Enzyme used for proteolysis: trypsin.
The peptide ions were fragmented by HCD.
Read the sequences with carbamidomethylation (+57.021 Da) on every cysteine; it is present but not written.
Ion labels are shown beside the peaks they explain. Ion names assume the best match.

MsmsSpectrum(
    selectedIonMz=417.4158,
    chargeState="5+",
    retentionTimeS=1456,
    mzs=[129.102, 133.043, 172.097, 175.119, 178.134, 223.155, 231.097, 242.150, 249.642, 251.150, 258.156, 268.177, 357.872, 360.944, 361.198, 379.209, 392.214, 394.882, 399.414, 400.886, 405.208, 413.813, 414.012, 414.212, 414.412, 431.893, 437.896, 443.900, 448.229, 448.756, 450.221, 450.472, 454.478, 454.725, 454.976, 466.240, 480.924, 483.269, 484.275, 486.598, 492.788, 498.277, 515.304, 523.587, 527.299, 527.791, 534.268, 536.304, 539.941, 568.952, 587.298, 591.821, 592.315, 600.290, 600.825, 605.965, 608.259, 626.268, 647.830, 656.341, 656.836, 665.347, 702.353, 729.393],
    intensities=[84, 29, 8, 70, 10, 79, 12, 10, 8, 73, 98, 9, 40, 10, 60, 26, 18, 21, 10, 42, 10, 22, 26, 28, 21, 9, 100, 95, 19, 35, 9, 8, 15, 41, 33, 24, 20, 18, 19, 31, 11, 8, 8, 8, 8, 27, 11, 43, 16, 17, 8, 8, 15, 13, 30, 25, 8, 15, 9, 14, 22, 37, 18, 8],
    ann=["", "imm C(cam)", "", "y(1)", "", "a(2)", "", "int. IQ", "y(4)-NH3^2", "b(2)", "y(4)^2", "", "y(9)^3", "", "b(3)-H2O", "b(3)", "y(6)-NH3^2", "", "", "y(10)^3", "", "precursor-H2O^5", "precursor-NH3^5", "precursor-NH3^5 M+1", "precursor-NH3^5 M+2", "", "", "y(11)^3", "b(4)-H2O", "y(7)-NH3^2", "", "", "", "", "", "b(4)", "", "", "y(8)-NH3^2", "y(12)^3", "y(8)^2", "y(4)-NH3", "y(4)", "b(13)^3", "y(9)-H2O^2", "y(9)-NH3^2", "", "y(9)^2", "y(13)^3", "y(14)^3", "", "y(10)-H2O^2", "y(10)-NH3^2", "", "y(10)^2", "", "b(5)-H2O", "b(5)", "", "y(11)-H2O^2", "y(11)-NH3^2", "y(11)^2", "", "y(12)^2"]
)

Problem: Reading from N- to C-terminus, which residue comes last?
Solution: The residue is arginine (R).

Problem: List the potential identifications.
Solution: HIQSCKEESALREPSRR, probability 99%

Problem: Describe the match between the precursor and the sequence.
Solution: The calculated m/z is 417.4151, so the error is +1.8 ppm.

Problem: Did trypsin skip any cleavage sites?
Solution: Missed cleavages: 3; C-terminal to K6, R12 and R16.